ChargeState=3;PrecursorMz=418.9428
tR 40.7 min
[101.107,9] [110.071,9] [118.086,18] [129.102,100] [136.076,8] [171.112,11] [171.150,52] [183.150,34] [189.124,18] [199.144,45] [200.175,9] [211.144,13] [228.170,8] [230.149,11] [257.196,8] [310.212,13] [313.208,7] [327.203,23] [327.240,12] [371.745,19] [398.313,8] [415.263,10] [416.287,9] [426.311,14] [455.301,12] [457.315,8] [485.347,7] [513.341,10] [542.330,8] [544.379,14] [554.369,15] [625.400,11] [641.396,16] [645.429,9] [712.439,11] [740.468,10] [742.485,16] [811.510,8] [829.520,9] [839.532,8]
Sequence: KVVVSPTKKVAV 0.99
Formula: C58H107N15O15
Monoisotopic mass: 1253.8071 Da
Error: -0.4 ppm
Share of listed intensity explained: 50%
Bonds covered: 9 of 11
Precursor neutral mass: 1253.807 Da
Residues the ladder does not order: K1-V2, K9-V10
Fragment assignments:
[101.107,9][a1] [110.071,9][?] [118.086,18][y1] [129.102,100][?] [136.076,8][?] [171.112,11][y2-H2O] [171.150,52][?] [183.150,34][?] [189.124,18][y2] [199.144,45][?] [200.175,9][a2] [211.144,13][b2-NH3] [228.170,8][b2] [230.149,11][?] [257.196,8][?] [310.212,13][b3-NH3] [313.208,7][?] [327.203,23][internal PTK] [327.240,12][b3] [371.745,19][y7(2+)] [398.313,8][a4] [415.263,10][y8(2+)] [416.287,9][y4] [426.311,14][b4] [455.301,12][internal PTKK] [457.315,8][internal TKKV] [485.347,7][a5] [513.341,10][b5] [542.330,8][?] [544.379,14][y5] [554.369,15][internal PTKKV] [625.400,11][internal PTKKVA] [641.396,16][?] [645.429,9][y6] [712.439,11][?] [740.468,10][?] [742.485,16][y7] [811.510,8][y8-H2O] [829.520,9][y8] [839.532,8][b8]

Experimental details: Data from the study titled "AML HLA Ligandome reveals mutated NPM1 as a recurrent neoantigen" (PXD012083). Species sampled: Homo sapiens. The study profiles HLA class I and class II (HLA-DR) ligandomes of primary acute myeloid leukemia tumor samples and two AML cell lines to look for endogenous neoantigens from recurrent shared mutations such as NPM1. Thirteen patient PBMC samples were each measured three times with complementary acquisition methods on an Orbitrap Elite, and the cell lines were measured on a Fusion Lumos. Recorded for this sample: material: peripheral blood mononuclear cells; clinical group: acute myeloid leukemia; extract: HLA-bound peptides (immunoprecipitation). Prep note: protease digestion skipped. Fragmentation used: HCD.